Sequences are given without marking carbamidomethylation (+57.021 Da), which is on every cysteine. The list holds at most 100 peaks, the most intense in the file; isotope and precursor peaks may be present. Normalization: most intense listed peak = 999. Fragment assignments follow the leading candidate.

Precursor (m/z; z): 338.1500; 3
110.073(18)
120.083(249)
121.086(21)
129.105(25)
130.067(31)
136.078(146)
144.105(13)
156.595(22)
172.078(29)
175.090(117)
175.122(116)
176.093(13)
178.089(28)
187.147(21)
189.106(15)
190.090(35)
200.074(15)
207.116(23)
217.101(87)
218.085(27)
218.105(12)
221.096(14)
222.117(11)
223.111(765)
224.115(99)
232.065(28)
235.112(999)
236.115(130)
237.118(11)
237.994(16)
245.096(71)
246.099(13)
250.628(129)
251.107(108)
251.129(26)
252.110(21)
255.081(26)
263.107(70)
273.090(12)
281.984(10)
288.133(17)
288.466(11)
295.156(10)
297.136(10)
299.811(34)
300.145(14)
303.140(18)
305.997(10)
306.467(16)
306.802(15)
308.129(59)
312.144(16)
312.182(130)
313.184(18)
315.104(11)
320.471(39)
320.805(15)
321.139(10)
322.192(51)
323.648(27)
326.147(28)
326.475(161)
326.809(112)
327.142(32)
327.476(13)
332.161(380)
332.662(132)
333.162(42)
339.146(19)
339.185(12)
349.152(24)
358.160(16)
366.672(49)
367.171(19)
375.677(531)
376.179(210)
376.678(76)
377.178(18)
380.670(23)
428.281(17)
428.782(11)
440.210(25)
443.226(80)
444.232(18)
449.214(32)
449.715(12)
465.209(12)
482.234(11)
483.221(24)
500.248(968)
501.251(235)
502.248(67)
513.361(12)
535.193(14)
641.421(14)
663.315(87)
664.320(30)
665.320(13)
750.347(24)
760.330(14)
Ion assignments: 175.12 -> y_1, 312.18 -> y_2, 156.60 -> y_2^2, 443.23 -> y_3, 222.12 -> y_3^2, 500.25 -> y_4, 250.63 -> y_4^2, 663.32 -> y_5, 332.16 -> y_5^2, 750.35 -> y_6, 375.68 -> y_6^2, 449.21 -> y_7^2, 299.81 -> y_7^3, 263.11 -> b_2, 295.16 -> y_2-17, 482.23 -> y_4-18, 483.22 -> y_4-17, 323.65 -> y_5-17^2, 366.67 -> y_6-18^2, 440.21 -> y_7-18^2, 245.10 -> b_2-18, 235.11 -> a_2, 221.10 -> internal YG, 223.11 -> internal SY-28, 251.11 -> internal SY, 308.13 -> internal SYG, 110.07 -> Imm-H, 120.08 -> Imm-F, 136.08 -> Imm-Y, 121.09 -> Imm-F+i, 224.12 -> internal SY-28+i, 236.12 -> a_2+i, 237.12 -> a_2+2i, 246.10 -> b_2-18+i, 251.13 -> y_4^2+i, 252.11 -> internal SY+i, 300.15 -> y_7^3+i, 313.18 -> y_2+i, 332.66 -> y_5^2+i, 333.16 -> y_5^2+2i, 367.17 -> y_6-18^2+i, 376.18 -> y_6^2+i, 376.68 -> y_6^2+2i, 377.18 -> y_6^2+3i, 444.23 -> y_3+i, 449.72 -> y_7^2+i, 501.25 -> y_4+i, 664.32 -> y_5+i, 665.32 -> y_5+2i
Best match: DFSYGMHR (prob. 99%)
Modified residues: none; Calculated monoisotopic mass: 1011.4233 Da; Explained intensity: 82%; Bonds covered: 7 of 7; Protein's organism: Homo sapiens; Observed mass: 1011.428 Da; Residues the ladder does not order: none

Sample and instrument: Sample from Homo sapiens. Which fragmentation method? HCD.